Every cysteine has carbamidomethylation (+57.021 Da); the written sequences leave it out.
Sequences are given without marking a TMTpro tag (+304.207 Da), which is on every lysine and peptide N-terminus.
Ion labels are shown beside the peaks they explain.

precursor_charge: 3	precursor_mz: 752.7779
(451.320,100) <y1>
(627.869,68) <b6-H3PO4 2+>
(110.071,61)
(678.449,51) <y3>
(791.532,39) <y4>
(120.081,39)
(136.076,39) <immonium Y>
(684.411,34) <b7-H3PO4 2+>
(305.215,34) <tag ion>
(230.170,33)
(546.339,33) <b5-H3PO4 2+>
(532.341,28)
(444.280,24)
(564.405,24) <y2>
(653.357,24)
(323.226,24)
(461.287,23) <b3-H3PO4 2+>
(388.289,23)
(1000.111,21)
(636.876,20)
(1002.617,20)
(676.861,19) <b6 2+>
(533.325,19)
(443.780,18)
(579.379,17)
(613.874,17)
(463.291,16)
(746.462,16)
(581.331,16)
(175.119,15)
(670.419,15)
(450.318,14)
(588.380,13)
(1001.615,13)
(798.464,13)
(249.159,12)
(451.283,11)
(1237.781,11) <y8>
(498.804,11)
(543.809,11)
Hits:
  KS(ph)DGIYIINLK, probability 0.99
Mods: phosphorylation on S2
Elemental formula: C82[13C]21H174N17[15N]6O29P
Bond coverage: 6 of 10

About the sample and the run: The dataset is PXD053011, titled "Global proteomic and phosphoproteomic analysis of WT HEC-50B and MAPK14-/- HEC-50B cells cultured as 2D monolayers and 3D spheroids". Derived from Homo sapiens. Experimental condition: strain: HEC-50B; material: cells; time: 12 days culture; extract: phosphopeptides (Fe-NTA enrichment); mixed conditions: wild type and MAPK14 knockout, 2D monolayer and 3D spheroid; fraction: 3. The peptides come from proteins digested with trypsin. Mass spectrometer: Orbitrap Exploris 480. Fragmentation method: HCD.